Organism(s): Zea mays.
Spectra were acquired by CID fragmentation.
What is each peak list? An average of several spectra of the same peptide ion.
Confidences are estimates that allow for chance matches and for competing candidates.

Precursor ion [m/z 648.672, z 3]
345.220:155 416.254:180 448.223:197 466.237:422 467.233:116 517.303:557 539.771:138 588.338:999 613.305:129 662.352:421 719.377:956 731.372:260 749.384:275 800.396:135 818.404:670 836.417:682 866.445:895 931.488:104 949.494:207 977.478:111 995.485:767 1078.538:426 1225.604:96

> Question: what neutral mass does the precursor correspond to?
1942.994 Da [(m/z − 1.00728) × 3].

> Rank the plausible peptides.
HQLSPVSSIEFMATAGLR (very high)

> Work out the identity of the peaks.
345.22 → y3
416.25 → y4
448.22 → b4-H2O
466.24 → b4
467.23 → b4 M+1
517.30 → y5
539.77 → b10++
588.34 → y6
613.31 → b11++
662.35 → b6
719.38 → y7
731.37 → b7-H2O
749.38 → b7
818.40 → b8-H2O
836.42 → b8
866.45 → y8
931.49 → b9-H2O
949.49 → b9
977.48 → y9-H2O
995.49 → y9
1078.54 → b10
1225.60 → b11

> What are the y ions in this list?
y3, y4, y5, y6, y7, y8 and y9.

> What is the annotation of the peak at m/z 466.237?
The identity of the m/z 466.237 peak is b4: the first 4 residues (HQLS), charge 1+.

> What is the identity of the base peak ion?
That's y6 at m/z 588.338, in other words the last 6 residues (ATAGLR), charge 1+.

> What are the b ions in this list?
b4, b6, b7, b8, b9, b10 and b11.